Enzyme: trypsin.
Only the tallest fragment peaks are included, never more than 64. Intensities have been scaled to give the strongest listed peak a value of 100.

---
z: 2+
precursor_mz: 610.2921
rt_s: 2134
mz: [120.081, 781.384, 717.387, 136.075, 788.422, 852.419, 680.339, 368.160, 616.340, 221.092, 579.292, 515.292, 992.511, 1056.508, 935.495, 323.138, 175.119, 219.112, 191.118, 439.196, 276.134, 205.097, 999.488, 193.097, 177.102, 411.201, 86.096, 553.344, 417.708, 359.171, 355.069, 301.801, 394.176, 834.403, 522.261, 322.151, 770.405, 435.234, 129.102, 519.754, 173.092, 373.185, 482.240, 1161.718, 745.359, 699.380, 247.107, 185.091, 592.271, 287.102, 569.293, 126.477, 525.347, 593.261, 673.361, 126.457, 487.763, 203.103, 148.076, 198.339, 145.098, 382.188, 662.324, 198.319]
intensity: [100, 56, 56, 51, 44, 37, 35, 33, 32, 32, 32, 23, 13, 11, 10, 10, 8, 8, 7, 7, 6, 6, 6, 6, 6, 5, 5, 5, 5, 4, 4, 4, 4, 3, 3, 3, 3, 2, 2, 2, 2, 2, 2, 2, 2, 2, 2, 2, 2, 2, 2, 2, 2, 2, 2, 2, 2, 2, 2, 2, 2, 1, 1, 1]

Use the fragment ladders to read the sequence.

For precursor m/z 610.2921 and charge 2+: neutral mass 1218.570 Da.

From a start of water plus a proton (19.018), the y ions read from the C-terminal end:
y1 175.119: +156.101 = R
y2 322.151: +147.032 = M(+15.99)
y3 435.234: +113.083 = L/I
y4 522.261: +87.027 = S
y5 579.292: +57.031 = G
y6 680.339: +101.047 = T
y7 781.384: +101.045 = T
y8 852.419: +71.035 = A
y9 999.488: +147.069 = F
y10 1056.508: +57.020 = G
Beyond the last y ion, up to the whole peptide (MH+): 163.07 = Y

Take a proton (1.007) as the start and read the b series from the N-terminus:
b2 221.092: +220.085 = possibly G + Y (order not shown)
b3 368.160: +147.068 = F
b4 439.196: +71.036 = A

It matches YGFATTGSLM[+15.9949]R, which is 1218.570 Da by calculation. The ladders do not distinguish L from I.

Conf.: 0.99
Ion assignments: 86.096 [immonium L/I] | 120.081 [immonium F] | 136.075 [immonium Y] | 145.098 [int(AT-CO)] | 173.092 [int(AT)] | 175.119 [y1] | 177.102 [int(GF-CO)] | 185.091 [int(TT-H2O)] | 191.118 [int(FA-CO)] | 193.097 [a2] | 203.103 [int(TT)] | 205.097 [int(GF)] | 219.112 [int(FA)] | 221.092 [b2] | 276.134 [int(GFA)] | 322.151 [y2] | 368.160 [b3] | 382.188 [y7-H2O++] | 411.201 [a4] | 417.708 [y8-H2O++] | 435.234 [y3] | 439.196 [b4] | 515.292 [y5-CH4SO] | 519.754 [y10-H2O++] | 522.261 [y4] | 579.292 [y5] | 616.340 [y6-CH4SO] | 662.324 [y6-H2O] | 680.339 [y6] | 717.387 [y7-CH4SO] | 781.384 [y7] | 788.422 [y8-CH4SO] | 834.403 [y8-H2O] | 852.419 [y8] | 935.495 [y9-CH4SO] | 992.511 [y10-CH4SO] | 999.488 [y9] | 1056.508 [y10]